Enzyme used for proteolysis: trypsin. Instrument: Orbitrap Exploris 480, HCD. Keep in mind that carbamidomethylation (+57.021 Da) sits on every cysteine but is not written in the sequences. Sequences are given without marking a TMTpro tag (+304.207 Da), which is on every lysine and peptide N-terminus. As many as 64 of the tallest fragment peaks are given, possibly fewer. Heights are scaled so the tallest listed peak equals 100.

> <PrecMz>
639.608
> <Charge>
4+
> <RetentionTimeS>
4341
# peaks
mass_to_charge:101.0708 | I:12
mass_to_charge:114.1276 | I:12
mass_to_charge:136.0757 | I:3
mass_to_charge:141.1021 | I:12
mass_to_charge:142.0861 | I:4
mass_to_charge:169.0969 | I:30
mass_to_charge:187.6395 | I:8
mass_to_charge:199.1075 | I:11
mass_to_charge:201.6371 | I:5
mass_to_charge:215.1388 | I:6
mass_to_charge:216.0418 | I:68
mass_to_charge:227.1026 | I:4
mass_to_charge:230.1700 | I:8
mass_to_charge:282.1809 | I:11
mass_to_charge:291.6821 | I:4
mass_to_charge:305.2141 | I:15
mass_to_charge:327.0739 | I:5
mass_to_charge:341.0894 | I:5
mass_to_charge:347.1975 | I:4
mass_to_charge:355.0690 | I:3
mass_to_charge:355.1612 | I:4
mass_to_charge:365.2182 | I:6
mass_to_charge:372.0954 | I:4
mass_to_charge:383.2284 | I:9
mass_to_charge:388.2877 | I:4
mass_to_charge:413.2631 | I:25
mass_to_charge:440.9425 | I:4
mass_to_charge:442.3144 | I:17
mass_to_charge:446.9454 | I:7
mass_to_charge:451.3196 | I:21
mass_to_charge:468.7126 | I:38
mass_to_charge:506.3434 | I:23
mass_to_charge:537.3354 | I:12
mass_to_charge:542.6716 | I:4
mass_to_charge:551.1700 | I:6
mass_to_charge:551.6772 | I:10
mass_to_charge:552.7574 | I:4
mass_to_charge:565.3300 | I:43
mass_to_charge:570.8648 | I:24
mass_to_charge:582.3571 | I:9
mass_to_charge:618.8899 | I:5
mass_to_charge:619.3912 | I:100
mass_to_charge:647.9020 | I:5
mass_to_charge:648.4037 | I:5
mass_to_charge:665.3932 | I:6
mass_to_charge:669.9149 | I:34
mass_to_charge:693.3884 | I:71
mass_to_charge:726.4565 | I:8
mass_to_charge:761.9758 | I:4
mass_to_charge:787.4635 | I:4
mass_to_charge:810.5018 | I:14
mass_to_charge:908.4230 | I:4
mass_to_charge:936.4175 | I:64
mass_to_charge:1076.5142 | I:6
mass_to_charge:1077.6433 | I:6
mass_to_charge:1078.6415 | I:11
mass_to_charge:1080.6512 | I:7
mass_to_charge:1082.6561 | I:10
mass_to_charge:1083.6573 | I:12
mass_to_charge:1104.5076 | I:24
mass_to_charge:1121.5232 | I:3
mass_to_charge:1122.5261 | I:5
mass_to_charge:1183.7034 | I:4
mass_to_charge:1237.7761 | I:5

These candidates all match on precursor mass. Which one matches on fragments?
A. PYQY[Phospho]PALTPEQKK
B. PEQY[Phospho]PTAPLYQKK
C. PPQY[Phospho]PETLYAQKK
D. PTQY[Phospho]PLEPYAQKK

It is A, PYQY[Phospho]PALTPEQKK. In terms of matched b and y ions, the counts are 16 for A, 3 for B, 3 for C and 3 for D.

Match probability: 99%
Ions assigned: 101.07 is imm. Q | 136.08 is imm. Y | 141.10 is internal-PA-CO | 169.10 is internal-PA | 199.11 is internal-TP | 215.14 is internal-LT | 216.04 is imm. Y(ph) | 227.10 is internal-PE | 282.18 is internal-PAL | 305.21 is tag ion | 341.09 is internal-Y[Phospho]P | 355.16 is internal-PEQ | 372.10 is internal-QY[Phospho] | 383.23 is internal-PALT | 413.26 is y5(3+) | 442.31 is y2(2+) | 446.95 is y6(3+) | 451.32 is y1 | 506.34 is y3(2+) | 537.34 is a2 | 565.33 is b2 | 570.86 is y4(2+) | 619.39 is y5(2+) | 665.39 is a3 | 669.91 is y6(2+) | 693.39 is b3 | 726.46 is y7(2+) | 761.98 is y8(2+) | 787.46 is internal-PEQK | 810.50 is y9(2+) | 908.42 is a4 | 936.42 is b4 | 1076.51 is a6 | 1104.51 is b6 | 1237.78 is y5